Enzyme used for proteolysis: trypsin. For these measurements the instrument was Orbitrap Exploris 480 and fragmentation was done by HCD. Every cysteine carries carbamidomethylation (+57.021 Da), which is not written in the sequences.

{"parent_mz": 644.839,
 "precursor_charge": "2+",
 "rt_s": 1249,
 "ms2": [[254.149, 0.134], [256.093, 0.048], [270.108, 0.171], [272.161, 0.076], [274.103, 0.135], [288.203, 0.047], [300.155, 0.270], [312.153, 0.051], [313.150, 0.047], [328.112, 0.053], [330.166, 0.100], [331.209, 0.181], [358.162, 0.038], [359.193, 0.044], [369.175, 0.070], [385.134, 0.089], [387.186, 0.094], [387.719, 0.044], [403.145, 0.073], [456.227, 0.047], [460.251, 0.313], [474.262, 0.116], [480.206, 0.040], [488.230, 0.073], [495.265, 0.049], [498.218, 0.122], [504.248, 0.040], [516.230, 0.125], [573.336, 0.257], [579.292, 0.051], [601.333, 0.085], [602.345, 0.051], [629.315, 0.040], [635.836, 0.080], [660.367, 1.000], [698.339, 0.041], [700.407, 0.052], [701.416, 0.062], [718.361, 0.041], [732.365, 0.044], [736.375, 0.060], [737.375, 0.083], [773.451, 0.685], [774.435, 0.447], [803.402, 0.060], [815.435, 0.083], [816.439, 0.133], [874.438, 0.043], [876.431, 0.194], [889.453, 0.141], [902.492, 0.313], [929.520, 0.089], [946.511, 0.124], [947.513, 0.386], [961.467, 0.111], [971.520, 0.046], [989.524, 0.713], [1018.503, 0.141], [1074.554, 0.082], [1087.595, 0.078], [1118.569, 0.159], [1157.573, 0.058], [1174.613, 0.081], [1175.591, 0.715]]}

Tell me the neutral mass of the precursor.
M = (m/z − 1.00728) × 2 = 1287.663 Da.

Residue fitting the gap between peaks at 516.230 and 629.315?
With a residue mass of 113.084, leucine or isoleucine (L/I) matches the gap of 113.085.

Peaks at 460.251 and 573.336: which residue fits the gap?
The interval measures 113.085 and matches leucine or isoleucine (L/I), residue mass 113.084.

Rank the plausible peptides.
IGESELSIEVGR
Match probability: 99%

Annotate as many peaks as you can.
256.093,internal-GES-H2O
272.161,a3
274.103,internal-GES
300.155,b3
312.153,internal-SEL-H2O
330.166,internal-SEL
331.209,y3
359.193,a4
369.175,b4-H2O
387.186,b4
403.145,internal-GESE
460.251,y4
495.265,y9 2+
498.218,b5-H2O
516.230,b5
573.336,y5
579.292,y11-H2O 2+
629.315,b6
635.836,prec-H2O 2+
660.367,y6
698.339,b7-H2O
773.451,y7
902.492,y8
971.520,y9-H2O
989.524,y9
1118.569,y10
1157.573,y11-H2O
1175.591,y11

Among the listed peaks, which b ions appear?
b3, b4, b5 and b6.

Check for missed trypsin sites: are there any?
None present.

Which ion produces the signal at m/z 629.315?
The peak at m/z 629.315 is assigned to b6, which represents the first 6 residues (IGESEL), charge 1+.